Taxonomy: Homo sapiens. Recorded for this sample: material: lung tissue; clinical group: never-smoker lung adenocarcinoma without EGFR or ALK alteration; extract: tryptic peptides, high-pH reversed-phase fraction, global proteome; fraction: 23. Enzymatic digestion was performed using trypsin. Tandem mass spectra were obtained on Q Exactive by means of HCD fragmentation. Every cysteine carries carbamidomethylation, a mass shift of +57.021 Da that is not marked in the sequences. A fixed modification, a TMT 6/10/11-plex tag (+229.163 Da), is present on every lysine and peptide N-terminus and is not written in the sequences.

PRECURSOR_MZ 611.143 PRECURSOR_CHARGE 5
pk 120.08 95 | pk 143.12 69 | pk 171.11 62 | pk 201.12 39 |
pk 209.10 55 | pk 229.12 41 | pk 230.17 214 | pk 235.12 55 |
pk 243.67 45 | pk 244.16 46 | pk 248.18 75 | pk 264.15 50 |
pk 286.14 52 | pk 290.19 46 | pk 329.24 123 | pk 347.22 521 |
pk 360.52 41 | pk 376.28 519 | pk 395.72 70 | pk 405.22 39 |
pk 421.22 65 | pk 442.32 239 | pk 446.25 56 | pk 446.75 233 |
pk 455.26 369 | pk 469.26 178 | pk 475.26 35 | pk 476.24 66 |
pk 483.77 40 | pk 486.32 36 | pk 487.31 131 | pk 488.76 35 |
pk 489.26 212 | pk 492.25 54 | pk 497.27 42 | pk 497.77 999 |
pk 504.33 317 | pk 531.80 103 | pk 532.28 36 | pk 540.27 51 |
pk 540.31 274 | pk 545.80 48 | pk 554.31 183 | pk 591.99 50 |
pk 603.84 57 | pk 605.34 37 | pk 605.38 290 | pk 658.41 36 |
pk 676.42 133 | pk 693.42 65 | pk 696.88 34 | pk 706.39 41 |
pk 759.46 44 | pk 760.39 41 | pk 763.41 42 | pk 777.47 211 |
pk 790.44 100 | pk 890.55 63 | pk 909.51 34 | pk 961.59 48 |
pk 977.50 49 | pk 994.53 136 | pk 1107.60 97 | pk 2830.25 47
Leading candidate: VIHD[Dehydrated]NFGIVEGLM[Oxidation]TTVHAITATQK (prob. 80%) or VIHND[Dehydrated]FGIVEGLM[Oxidation]TTVHAITATQK (prob. 5%)
Peak labels (best match): 120.08: imm. F, 143.12: GI-CO internal, 171.11: GI internal, 201.12: TV internal, 209.10: HA internal, 229.12: VE internal, 230.17: whole tag, 244.16: y2-NH3(2+), 286.14: VEG internal, 290.19: b3(2+), 329.24: b1, 376.28: y1, 395.72: b5(2+), 442.32: b2, 469.26: b6(2+), 486.32: y2-H2O, 487.31: y2-NH3, 488.76: b7-H2O(2+), 489.26: b7-NH3(2+), 497.77: b7(2+), 504.33: y2, 545.80: b8-NH3(2+), 554.31: b8(2+), 603.84: b9(2+), 605.38: y3, 658.41: y4-H2O, 676.42: y4, 696.88: b11(2+), 759.46: y5-H2O, 777.47: y5, 790.44: b5, 890.55: y6, 961.59: y7, 994.53: b7